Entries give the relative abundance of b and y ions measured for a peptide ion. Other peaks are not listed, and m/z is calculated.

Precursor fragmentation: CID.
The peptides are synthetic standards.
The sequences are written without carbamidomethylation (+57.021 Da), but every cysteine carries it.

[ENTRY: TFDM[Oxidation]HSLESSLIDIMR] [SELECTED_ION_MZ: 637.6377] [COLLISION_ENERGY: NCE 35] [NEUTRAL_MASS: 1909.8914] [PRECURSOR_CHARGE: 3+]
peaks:
249.123 10.7 <b2>, 267.639 4.2 <y4^2>
306.159 8.2 <y2>, 324.181 13.8 <y5^2>
364.150 4.1 <b3>, 368.142 42.7 <b6^2>
380.723 5.9 <y6^2>, 419.243 23.0 <y3>
424.239 8.3 <y7^2>, 489.205 35.2 <b8^2>
511.186 11.2 <b4>, 532.276 28.8 <y9^2>
532.721 28.8 <b9^2>, 534.270 67.7 <y4>
576.237 44.4 <b10^2>, 588.818 25.5 <y10^2>
632.334 1.1 <y11^2>, 632.779 1.1 <b11^2>
647.354 100.0 <y5>, 648.245 37.2 <b5>
689.321 42.0 <b12^2>, 735.277 26.4 <b6>
746.835 18.2 <b13^2>, 760.439 30.9 <y6>
774.381 14.9 <y13^2>, 803.377 23.5 <b14^2>
831.895 41.5 <y14^2>, 847.471 14.7 <y7>
848.361 17.1 <b7>, 868.897 3.8 <b15^2>
905.429 5.9 <y15^2>, 934.503 28.0 <y8>
977.403 9.3 <b8>, 1063.545 10.4 <y9>
1064.435 11.9 <b9>, 1151.467 3.9 <b10>
1176.629 2.3 <y10>, 1264.551 5.2 <b11>
1809.851 0.4 <y15>
//

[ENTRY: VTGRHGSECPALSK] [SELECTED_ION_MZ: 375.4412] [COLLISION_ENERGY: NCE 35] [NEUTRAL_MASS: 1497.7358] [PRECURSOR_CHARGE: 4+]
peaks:
147.113 0.8 <y1>, 174.118 0.9 <y3^2>
201.123 0.3 <b2>, 234.145 3.9 <y2>
258.145 12.6 <b3>, 258.163 12.6 <y5^2>
275.472 0.2 <b8^3>, 276.156 0.1 <b5^2>
304.667 0.1 <b6^2>, 328.815 10.8 <b9^3>
338.178 0.4 <y6^2>, 347.229 42.0 <y3>
348.183 8.1 <b7^2>, 361.166 10.7 <b10^3>
384.845 21.7 <b11^3>, 402.700 0.1 <y7^2>
412.704 2.8 <b8^2>, 414.540 0.1 <y11^3>
418.266 3.7 <y4>, 422.540 4.1 <b12^3>
433.547 0.6 <y12^3>, 451.551 0.4 <b13^3>
467.230 0.5 <y13^3>, 474.726 8.6 <y9^2>
492.719 100.0 <b9^2>, 515.319 6.8 <y5>
541.246 1.5 <b10^2>, 543.256 0.1 <y10^2>
551.305 0.1 <b5>, 576.764 8.6 <b11^2>
608.326 0.1 <b6>, 621.306 0.1 <y11^2>
633.306 0.2 <b12^2>, 649.817 0.1 <y12^2>
675.349 0.1 <y6>
//

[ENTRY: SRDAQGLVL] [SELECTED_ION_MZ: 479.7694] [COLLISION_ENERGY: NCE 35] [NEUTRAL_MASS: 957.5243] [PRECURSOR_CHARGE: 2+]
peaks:
231.170 14.3 <y2>, 244.140 0.4 <b2>
344.254 0.6 <y3>, 359.167 2.0 <b3>
364.688 8.0 <b7^2>, 401.276 2.5 <y4>
414.222 100.0 <b8^2>, 430.204 1.5 <b4>
436.253 1.2 <y8^2>, 529.334 0.5 <y5>
558.263 3.8 <b5>, 600.372 0.2 <y6>
615.284 0.9 <b6>, 715.398 0.9 <y7>
728.369 27.2 <b7>, 827.437 12.7 <b8>
//

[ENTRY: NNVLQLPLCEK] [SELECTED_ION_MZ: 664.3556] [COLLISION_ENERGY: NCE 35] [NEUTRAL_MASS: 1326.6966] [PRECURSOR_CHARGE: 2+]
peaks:
229.093 19.4 <b2>, 276.155 2.7 <y2>
328.162 64.5 <b3>, 380.207 0.4 <y6^2>
436.186 8.1 <y3>, 441.246 23.4 <b4>
444.236 0.4 <y7^2>, 500.778 1.3 <y8^2>
549.270 2.5 <y4>, 550.313 2.7 <y9^2>
569.304 18.1 <b5>, 607.334 3.2 <y10^2>
646.323 100.0 <y5>, 682.388 36.1 <b6>
759.407 56.6 <y6>, 779.441 1.4 <b7>
887.466 54.5 <y7>, 892.525 4.9 <b8>
1000.550 86.1 <y8>, 1052.556 3.7 <b9>
1099.618 14.1 <y9>, 1181.598 2.9 <b10>
1213.661 0.1 <y10>
//

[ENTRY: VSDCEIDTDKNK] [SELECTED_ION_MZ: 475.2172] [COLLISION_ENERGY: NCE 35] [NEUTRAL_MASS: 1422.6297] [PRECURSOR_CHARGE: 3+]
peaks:
147.113 0.9 <y1>, 187.108 6.5 <b2>
195.129 0.4 <y3^2>, 261.156 0.5 <y2>
302.135 0.5 <b3>, 303.166 3.8 <y5^2>
360.680 3.6 <y6^2>, 389.251 2.8 <y3>
417.222 4.1 <y7^2>, 504.278 1.4 <y4>
561.758 9.7 <y9^2>, 591.208 3.5 <b5>
605.325 6.2 <y5>, 619.272 70.3 <y10^2>
662.788 100.0 <y11^2>, 704.292 2.0 <b6>
720.352 3.9 <y6>, 819.319 1.7 <b7>
833.436 0.2 <y7>, 962.479 0.1 <y8>
1035.394 0.6 <b9>
//